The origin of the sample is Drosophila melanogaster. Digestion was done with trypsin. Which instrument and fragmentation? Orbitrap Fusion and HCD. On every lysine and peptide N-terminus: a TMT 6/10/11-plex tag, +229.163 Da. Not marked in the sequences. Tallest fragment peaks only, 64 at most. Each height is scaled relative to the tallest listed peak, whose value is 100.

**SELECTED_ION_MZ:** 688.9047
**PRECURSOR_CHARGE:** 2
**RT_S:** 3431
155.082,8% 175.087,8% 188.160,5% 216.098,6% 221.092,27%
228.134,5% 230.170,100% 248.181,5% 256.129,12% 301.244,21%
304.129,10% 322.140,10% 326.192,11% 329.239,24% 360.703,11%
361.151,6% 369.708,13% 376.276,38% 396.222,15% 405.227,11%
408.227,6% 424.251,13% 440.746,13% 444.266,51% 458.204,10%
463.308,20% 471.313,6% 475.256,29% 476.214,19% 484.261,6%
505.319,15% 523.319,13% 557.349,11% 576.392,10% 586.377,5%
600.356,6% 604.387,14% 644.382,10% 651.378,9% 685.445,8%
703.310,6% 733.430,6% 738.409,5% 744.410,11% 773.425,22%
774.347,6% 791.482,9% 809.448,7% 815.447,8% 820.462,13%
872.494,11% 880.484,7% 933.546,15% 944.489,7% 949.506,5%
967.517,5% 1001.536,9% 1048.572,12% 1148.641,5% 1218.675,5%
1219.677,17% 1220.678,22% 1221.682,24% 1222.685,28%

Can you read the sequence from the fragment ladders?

Precursor record: m/z 688.9047 | charge 2+ | neutral mass 1375.795 Da.

y series, read from the C-terminus, starting from water plus a proton (19.018):
y1 376.276: +357.258 = K(+229.16)
y2 505.319: +129.043 = E
y3 604.387: +99.068 = V
y4 733.430: +129.043 = E
y5 820.462: +87.032 = S
y6 933.546: +113.084 = L/I
y7 1048.572: +115.026 = D
Between the last y ion and the whole peptide (MH+): 328.23 = V with the terminal +229.16

Take a proton (1.007) as the start and read the b series from the N-terminus:
b1 329.239: +328.232 = V with the terminal +229.16
b2 444.266: +115.027 = D
b3 557.349: +113.083 = L/I
b4 644.382: +87.033 = S
b5 773.425: +129.043 = E
b6 872.494: +99.069 = V
b7 1001.536: +129.042 = E
Step from the final b ion to the whole peptide (MH+ - H2O): 357.26 = K(+229.16)

VDLSEVEK, calculated mass 1375.796 Da, is the peptide that was matched. The steps do not tell L from I, so the letters chosen there are not shown by the ladders.

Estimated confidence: 0.99
Peak assignments:
| m/z | ion |
|---|---|
| 230.170 | whole tag |
| 301.244 | a1 |
| 329.239 | b1 |
| 376.276 | y1 |
| 444.266 | b2 |
| 505.319 | y2 |
| 557.349 | b3 |
| 586.377 | y3-H2O |
| 604.387 | y3 |
| 644.382 | b4 |
| 733.430 | y4 |
| 773.425 | b5 |
| 820.462 | y5 |
| 872.494 | b6 |
| 933.546 | y6 |
| 1001.536 | b7 |
| 1048.572 | y7 |